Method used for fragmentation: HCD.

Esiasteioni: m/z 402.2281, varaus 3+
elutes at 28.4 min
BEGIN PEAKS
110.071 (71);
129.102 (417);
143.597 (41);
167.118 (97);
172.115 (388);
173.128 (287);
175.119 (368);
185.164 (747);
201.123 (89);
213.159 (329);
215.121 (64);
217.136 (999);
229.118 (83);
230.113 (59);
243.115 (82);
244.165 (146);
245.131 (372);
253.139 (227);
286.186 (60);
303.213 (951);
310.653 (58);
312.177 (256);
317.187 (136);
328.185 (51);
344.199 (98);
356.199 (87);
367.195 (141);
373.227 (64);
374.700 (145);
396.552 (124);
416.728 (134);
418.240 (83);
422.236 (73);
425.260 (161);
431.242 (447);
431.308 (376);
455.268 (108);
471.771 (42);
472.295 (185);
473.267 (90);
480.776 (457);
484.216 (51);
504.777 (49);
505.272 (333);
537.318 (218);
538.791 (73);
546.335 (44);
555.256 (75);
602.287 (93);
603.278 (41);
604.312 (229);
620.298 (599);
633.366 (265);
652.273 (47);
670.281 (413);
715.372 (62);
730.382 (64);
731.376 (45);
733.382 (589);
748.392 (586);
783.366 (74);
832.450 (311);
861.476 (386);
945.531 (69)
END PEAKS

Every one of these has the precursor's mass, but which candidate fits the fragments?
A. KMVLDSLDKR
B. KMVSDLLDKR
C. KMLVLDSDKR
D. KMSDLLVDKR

C - KMLVLDSDKR. Matched b and y ions per candidate: 9 for A, 6 for B, 16 for C and 6 for D.

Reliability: 0.99
Assignments: 143.597 = y2-NH3++, 175.119 = y1+, 243.115 = b2-NH3+, 253.139 = y4++, 286.186 = y2-NH3+, 303.213 = y2+, 310.653 = y5++, 328.185 = int VLD, 344.199 = int MLV, 356.199 = b3-NH3+, 367.195 = y6++, 373.227 = b3+, 396.552 = precursor-NH3+++, 416.728 = y7++, 418.240 = y3+, 455.268 = b4-NH3+, 472.295 = b4+, 473.267 = y8++, 505.272 = y4+, 538.791 = y9++, 602.287 = y5-H2O+, 603.278 = y5-NH3+, 620.298 = y5+, 715.372 = y6-H2O+, 733.382 = y6+, 832.450 = y7+, 945.531 = y8+